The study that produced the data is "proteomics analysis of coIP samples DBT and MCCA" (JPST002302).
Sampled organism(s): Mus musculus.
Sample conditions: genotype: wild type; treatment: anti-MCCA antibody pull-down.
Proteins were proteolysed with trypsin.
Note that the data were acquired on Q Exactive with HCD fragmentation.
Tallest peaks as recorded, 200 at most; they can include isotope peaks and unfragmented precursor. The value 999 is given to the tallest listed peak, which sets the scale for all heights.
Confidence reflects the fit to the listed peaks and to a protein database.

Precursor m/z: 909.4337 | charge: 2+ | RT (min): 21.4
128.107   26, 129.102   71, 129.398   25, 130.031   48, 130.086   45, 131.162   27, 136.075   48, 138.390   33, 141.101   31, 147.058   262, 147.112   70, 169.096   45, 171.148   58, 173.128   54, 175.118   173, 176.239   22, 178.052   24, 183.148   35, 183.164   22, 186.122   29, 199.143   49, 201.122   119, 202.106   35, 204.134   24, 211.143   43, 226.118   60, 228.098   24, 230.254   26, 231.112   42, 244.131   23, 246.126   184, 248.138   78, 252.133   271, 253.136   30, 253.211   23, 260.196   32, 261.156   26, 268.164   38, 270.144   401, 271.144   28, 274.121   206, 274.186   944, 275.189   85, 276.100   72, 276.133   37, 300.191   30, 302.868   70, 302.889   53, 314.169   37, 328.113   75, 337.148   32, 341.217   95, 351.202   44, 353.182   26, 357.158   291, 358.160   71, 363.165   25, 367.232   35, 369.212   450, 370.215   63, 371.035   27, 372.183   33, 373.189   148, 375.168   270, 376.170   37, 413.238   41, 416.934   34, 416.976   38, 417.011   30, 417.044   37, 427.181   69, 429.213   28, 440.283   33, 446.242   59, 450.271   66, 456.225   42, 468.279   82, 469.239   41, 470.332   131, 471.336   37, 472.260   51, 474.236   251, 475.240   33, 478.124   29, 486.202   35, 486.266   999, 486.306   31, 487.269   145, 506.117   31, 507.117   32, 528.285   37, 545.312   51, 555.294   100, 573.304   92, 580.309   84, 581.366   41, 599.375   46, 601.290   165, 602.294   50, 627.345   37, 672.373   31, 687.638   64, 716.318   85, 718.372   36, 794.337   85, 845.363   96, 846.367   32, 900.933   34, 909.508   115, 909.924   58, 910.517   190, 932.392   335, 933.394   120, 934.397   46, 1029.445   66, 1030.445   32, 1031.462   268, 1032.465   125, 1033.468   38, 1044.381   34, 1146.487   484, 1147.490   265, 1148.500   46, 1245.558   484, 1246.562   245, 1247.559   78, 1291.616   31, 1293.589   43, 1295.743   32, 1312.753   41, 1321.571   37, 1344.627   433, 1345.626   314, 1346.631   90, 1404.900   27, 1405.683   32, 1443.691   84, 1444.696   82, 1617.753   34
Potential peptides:
  VTC(+71.04)VVVDVSEDDPDVR (confidence 0.90)
Modified residues: propionamide on C3; Chemical formula: C75H124N20O30S; Theoretical neutral mass: 1816.8513 Da; Precursor mass error: +0.9 ppm; Bond coverage: 13 of 15; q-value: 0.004; Source protein: MAb 110 heavy chain (HC, A0A0F7QZE4); Protein positions: 284-299; Protein's organism: Mus musculus
Peak labels: y1 = 175.12, y2 = 274.19, y4 = 486.27, y5 = 601.29, y6 = 716.32, y7 = 845.36, y8 = 932.39, y9 = 1031.46, y10 = 1146.49, y11 = 1245.56, y12 = 1344.63, y13 = 1443.69, b2 = 201.12, b3 = 375.17, b4 = 474.24, b5 = 573.30, b6 = 672.37, y3-NH3 = 372.18, y4-NH3 = 469.24, b3-H2O = 357.16, b4-H2O = 456.23, b5-H2O = 555.29, a2 = 173.13, a4 = 446.24, a5 = 545.31, int(VV-CO) = 171.15, int(VV) = 199.14, int(C(+71.04)V-CO) = 246.13, int(C(+71.04)V) = 274.12, int(TC(+71.04)) = 276.10, int(VVD) = 314.17, int(DDP) = 328.11, int(C(+71.04)VV) = 373.19, int(VVVD) = 413.24, int(DPDV) = 427.18, int(C(+71.04)VVV) = 472.26, y2 isotope = 275.19, b3-H2O isotope = 358.16, b3 isotope = 376.17, b4 isotope = 475.24, y4 isotope = 487.27, y5 isotope = 602.29, y7 isotope = 846.37, y8 isotope = 933.39, y8 2nd isotope = 934.40, y9 isotope = 1032.47, y9 2nd isotope = 1033.47, y10 isotope = 1147.49, y10 2nd isotope = 1148.50, y11 isotope = 1246.56, y11 2nd isotope = 1247.56, y12 isotope = 1345.63, y12 2nd isotope = 1346.63, y13 isotope = 1444.70